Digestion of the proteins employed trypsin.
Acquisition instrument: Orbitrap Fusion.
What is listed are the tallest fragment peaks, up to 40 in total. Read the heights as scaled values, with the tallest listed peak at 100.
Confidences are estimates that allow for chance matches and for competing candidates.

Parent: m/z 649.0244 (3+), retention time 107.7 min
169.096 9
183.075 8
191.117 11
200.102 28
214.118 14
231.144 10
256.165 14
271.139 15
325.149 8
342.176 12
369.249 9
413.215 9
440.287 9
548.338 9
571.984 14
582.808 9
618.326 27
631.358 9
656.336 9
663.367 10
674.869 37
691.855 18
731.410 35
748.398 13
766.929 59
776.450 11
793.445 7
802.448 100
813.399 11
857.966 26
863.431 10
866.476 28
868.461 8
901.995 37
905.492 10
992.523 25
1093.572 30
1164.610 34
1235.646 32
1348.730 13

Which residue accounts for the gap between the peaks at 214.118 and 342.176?
The residue matching the gap of 128.058 is glutamine (Q), residue mass 128.059.

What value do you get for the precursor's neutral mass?
1944.051 Da [(m/z − 1.00728) × 3].

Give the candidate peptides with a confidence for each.
AAAQAALLAATSEIDKATTK
Confidence: 99%

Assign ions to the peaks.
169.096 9 unassigned
183.075 8 unassigned
191.117 11 unassigned
200.102 28 int AQ
214.118 14 b3+
231.144 10 unassigned
256.165 14 int AAL
271.139 15 int AAQ
325.149 8 b4-NH3+
342.176 12 b4+
369.249 9 int AALL
413.215 9 b5+
440.287 9 unassigned
548.338 9 y5+
571.984 14 unassigned
582.808 9 y11++
618.326 27 y12++
631.358 9 unassigned
656.336 9 unassigned
663.367 10 y6+
674.869 37 y13++
691.855 18 unassigned
731.410 35 y14++
748.398 13 unassigned
766.929 59 y15++
776.450 11 y7+
793.445 7 y16-H2O++
802.448 100 y16++
813.399 11 unassigned
857.966 26 y17-NH3++
863.431 10 unassigned
866.476 28 y17++
868.461 8 unassigned
901.995 37 y18++
905.492 10 y8+
992.523 25 y9+
1093.572 30 y10+
1164.610 34 y11+
1235.646 32 y12+
1348.730 13 y13+

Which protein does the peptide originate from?
Small ribosomal subunit protein bS20 (rpsT, C0CYW2, [Clostridium] asparagiforme), residues 53 to 72.

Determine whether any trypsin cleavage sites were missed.
Yes; the enzyme missed 1, after K16.

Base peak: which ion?
The signal at m/z 802.448 corresponds to y16++, namely the last 16 residues (AALLAATSEIDKATTK), charge 2+.